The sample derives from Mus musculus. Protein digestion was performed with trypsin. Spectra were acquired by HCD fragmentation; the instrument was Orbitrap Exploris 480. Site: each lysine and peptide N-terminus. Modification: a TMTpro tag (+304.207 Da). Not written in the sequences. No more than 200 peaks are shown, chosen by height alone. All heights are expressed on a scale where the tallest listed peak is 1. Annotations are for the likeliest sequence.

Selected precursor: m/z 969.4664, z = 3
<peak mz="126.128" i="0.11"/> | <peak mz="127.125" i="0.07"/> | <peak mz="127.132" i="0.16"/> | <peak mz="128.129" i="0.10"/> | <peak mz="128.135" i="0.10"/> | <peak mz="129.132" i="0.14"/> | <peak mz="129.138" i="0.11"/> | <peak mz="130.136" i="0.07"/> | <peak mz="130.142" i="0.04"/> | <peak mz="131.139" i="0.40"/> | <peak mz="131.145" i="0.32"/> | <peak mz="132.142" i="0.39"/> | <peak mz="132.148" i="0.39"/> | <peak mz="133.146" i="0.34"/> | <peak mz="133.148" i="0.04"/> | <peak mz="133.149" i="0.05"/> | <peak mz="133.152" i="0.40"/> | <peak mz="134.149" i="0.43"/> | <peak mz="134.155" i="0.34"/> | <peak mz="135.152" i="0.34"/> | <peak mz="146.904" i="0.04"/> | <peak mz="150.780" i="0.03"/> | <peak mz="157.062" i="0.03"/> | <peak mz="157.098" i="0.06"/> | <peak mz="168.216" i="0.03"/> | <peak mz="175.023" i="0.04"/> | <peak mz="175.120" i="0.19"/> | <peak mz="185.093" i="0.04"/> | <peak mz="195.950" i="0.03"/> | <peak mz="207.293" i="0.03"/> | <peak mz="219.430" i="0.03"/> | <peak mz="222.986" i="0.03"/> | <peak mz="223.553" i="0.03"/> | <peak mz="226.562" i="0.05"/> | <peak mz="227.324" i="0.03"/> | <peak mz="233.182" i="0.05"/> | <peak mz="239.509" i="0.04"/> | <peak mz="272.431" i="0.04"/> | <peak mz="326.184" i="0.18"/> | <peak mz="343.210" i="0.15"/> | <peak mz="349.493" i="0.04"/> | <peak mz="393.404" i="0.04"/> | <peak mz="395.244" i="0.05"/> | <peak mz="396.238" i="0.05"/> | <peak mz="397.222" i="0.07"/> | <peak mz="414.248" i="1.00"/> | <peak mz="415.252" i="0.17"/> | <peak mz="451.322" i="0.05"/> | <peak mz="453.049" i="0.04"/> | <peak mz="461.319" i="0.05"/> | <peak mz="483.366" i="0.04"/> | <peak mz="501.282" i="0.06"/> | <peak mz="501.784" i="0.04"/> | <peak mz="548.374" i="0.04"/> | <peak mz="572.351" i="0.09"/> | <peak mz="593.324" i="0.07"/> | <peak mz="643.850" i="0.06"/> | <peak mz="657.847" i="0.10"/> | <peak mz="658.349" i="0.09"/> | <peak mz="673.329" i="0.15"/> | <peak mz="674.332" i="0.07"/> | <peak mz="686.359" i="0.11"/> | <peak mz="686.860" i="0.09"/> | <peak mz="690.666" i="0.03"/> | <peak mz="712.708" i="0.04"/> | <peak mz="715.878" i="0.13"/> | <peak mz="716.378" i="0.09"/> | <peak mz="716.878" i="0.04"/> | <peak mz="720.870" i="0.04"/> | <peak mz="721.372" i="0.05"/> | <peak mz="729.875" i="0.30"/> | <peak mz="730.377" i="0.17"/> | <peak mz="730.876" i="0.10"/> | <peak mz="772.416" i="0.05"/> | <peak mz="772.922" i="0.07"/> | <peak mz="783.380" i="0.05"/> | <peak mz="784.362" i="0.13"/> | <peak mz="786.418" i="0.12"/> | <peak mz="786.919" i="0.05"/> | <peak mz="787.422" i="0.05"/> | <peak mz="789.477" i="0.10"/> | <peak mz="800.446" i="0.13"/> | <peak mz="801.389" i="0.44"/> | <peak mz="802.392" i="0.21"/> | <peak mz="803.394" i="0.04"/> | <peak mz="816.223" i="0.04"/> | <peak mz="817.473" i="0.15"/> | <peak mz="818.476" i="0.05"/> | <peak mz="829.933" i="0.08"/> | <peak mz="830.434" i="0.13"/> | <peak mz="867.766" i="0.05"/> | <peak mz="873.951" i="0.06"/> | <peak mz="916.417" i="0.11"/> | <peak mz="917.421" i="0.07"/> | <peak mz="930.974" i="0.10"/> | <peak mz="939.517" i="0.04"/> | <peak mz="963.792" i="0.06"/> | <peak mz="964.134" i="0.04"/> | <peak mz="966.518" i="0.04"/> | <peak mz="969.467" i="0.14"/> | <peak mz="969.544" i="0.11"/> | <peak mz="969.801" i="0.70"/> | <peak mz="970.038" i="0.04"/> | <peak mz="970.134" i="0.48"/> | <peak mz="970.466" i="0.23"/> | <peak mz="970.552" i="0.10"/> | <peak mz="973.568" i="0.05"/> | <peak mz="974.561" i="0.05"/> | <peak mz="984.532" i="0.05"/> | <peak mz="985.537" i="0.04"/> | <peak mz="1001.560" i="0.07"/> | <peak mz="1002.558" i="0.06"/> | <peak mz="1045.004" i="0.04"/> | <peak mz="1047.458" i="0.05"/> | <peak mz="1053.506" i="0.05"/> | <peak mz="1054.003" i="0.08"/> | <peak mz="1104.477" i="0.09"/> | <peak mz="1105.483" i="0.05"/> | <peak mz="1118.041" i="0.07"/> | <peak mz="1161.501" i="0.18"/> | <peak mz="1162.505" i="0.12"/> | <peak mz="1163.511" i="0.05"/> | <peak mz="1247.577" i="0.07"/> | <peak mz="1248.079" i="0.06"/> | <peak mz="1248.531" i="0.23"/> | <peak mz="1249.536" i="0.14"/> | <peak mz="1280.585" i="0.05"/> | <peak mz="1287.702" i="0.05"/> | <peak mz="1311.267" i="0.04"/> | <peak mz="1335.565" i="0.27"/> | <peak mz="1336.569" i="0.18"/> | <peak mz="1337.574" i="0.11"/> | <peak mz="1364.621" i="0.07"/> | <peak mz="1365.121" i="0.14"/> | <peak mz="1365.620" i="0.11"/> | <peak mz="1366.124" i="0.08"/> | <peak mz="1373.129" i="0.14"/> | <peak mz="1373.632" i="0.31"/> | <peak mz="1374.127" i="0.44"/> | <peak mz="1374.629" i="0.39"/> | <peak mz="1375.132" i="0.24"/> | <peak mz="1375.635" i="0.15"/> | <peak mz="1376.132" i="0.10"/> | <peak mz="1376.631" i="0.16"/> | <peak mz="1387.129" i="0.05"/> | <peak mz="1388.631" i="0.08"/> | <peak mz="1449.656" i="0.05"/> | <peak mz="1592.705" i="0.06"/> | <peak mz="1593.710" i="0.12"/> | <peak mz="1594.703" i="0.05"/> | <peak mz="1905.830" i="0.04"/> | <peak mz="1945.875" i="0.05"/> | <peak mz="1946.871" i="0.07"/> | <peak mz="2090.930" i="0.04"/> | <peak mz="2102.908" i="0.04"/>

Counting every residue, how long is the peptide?
Its length is 26 residues.

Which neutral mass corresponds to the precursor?
It is 2905.377 Da, since (m/z − 1.00728) × 3 gives that value.

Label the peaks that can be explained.
126.128 tag reporter, 127.125 tag reporter, 127.132 tag reporter, 128.129 tag reporter, 128.135 tag reporter, 129.132 tag reporter, 129.138 tag reporter, 130.136 tag reporter, 130.142 tag reporter, 131.139 tag reporter, 131.145 tag reporter, 132.142 tag reporter, 132.148 tag reporter, 133.146 tag reporter, 133.148 tag reporter, 133.149 tag reporter, 133.152 tag reporter, 134.149 tag reporter, 134.155 tag reporter, 135.152 tag reporter, 157.098 int. PS-CO, 175.120 y1, 185.093 int. PS, 326.184 y3-NH3, 343.210 y3, 396.238 y4-H2O, 397.222 y4-NH3, 414.248 y4, 415.252 y4 iso1, 461.319 b1, 501.282 b6++, 501.784 b6++ iso1, 572.351 b2-NH3, 593.324 b8++, 657.847 b9++, 658.349 b9++ iso1, 673.329 y7, 674.332 y7 iso1, 686.359 b10++, 686.860 b10++ iso1, 720.870 b11-H2O++, 721.372 b11-H2O++ iso1, 729.875 b11++, 730.377 b11++ iso1, 730.876 b11++ iso2, 783.380 y8-H2O, 784.362 y8-NH3, 786.418 b12++, 786.919 b12++ iso1, 787.422 b12++ iso2, 789.477 a4, 800.446 b4-NH3, 801.389 y8, 802.392 y8 iso1, 803.394 y8 iso2, 817.473 b4, 818.476 b4 iso1, 829.933 b13++, 830.434 b13++ iso1, 916.417 y9, 917.421 y9 iso1, 963.792 p-NH3+++, 964.134 p-NH3+++ iso1, 969.467 p+++, 973.568 a6, 984.532 b6-NH3, 985.537 b6-NH3 iso1, 1001.560 b6, 1002.558 b6 iso1, 1047.458 y10, 1053.506 b18++, 1054.003 b18++ iso1, 1104.477 y11, 1105.483 y11 iso1, 1161.501 y12, 1162.505 y12 iso1, 1163.511 y12 iso2, 1248.531 y13, 1249.536 y13 iso1, 1335.565 y14, 1336.569 y14 iso1, 1337.574 y14 iso2, 1592.705 y17, 1905.830 y20

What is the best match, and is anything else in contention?
RQPMPSPSEGSLSSGGMDQGSDAPAR - secure

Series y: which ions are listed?
y1, y3, y4, y7, y8, y9, y10, y11, y12, y13, y14, y17 and y20.

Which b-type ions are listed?
b1, b4, b6, b8, b9, b10, b11, b12, b13 and b18.

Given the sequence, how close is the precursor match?
The error is +5.3 ppm, given a calculated m/z of 969.4612.